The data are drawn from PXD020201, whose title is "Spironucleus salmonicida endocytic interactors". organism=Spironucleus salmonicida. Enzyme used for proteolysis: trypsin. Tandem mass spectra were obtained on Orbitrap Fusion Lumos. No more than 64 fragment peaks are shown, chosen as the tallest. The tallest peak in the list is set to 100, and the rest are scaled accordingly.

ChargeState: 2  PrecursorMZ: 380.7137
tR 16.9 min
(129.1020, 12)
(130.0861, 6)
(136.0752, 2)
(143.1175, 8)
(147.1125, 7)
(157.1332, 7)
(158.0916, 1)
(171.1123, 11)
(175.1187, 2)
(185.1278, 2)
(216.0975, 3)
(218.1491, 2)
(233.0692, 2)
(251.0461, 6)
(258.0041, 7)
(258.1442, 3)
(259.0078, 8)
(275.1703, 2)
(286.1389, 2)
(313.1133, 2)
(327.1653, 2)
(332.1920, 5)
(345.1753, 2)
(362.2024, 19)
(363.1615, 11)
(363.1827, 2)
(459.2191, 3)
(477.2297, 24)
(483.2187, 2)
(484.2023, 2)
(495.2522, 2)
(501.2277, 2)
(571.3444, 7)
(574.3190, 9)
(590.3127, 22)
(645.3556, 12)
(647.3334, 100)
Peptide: LGLDSQK
How sure: confident, 99%
Other candidates: none
Mods: none | Theoretical neutral mass: 759.4127 Da | Precursor mass error: +0.2 ppm | Bonds covered: 6 of 6
Annotation: 129.1020: y1-18, 130.0861: y1-17, 143.1175: a2, 147.1125: y1, 171.1123: b2, 216.0975: int SQ, 258.1442: y2-17, 275.1703: y2, 286.1389: int GLD, 345.1753: y3-17, 362.2024: y3, 459.2191: y4-18, 477.2297: y4, 590.3127: y5, 647.3334: y6